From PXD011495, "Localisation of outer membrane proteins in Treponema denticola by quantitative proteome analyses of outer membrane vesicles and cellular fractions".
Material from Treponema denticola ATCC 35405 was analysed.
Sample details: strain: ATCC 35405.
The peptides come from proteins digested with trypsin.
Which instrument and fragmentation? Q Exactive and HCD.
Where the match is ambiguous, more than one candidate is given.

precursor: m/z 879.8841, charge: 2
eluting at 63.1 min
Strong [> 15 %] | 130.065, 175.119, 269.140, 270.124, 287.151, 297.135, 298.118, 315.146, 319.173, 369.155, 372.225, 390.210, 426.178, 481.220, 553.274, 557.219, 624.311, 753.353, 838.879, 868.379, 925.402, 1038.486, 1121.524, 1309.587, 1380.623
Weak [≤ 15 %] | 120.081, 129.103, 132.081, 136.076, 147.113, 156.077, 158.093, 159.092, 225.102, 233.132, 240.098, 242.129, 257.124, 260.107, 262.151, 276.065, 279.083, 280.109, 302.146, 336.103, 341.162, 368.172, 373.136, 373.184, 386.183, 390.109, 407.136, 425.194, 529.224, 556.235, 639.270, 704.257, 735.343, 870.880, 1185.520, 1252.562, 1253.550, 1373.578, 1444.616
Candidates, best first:
#1 QWAGMM[Oxidation]IGDEAYAGSR | 99%
Mods: oxidation on M6
Formula: C74H111N21O25S2
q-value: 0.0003
Protein: Tyrosine phenol-lyase (tpl, Q73NN4)
Residues: 63-78
Neutral mass: 1757.754 Da
Residues whose order the peaks leave open: Q1-W2, G4-M5
Ions assigned: y9 = 925.402; y7 = 753.353; y14-CH4SO = 1380.623; b4-NH3 = 426.178; y10 = 1038.486; a2 = 287.151; y13-CH4SO = 1309.587; y11-CH4SO = 1121.524; b2-H2O = 297.135; b3-NH3 = 369.155; y6 = 624.311; b2-NH3 = 298.118; y4 = 390.210; b2 = 315.146; y1 = 175.119; y3 = 319.173; b5-NH3 = 557.219; y8 = 868.379; y5 = 553.274; y12-CH4SO = 1252.562; b3-H2O = 368.172; b4-H2O = 425.194; b3 = 386.183; imm W = 159.092; y14 = 1444.616; internal-GMM[Oxidation] = 336.103; y11 = 1185.520; imm Y = 136.076; internal-AGM = 260.107; y13 = 1373.578; b6-NH3 = 704.257; y7-H2O = 735.343; b5-H2O = 556.235; y3-NH3 = 302.146; y4-NH3 = 373.184; y1-NH3 = 158.093; internal-GDEA = 373.136; y2 = 262.151; internal-MM[Oxidation] = 279.083; parent-H2O++ = 870.880